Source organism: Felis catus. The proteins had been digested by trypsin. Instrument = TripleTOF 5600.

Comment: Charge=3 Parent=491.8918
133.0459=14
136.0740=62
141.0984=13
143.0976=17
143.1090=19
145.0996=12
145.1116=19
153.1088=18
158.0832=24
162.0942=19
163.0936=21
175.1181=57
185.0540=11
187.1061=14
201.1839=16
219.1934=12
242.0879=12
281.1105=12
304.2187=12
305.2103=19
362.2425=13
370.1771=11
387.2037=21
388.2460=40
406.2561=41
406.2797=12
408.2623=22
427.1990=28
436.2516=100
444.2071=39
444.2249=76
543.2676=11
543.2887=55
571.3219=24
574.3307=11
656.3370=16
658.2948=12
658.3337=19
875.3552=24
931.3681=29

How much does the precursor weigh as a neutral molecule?
1472.654 Da, obtained as 3 × (m/z − 1.00728).

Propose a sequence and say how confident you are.
- [iTRAQ8plex]-MYGC[Carbamidomethyl]DVGPDR | 99%

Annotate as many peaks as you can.
175.12 (y1+ +R), 387.20 (y3+ +PD), 444.22 (y4+ +G), 543.29 (y5+ +V), 875.36 (y8+ +GC[Carbamidomethyl]D), 436.25 (b1+ +[iTRAQ8plex]-M), 656.34 (b3+ +YG), 370.18 (y3-NH3+), 427.20 (y4-NH3+), 408.26 (a1+), 571.32 (a2+), 136.07 (immonium Y), 305.21 (tag ion)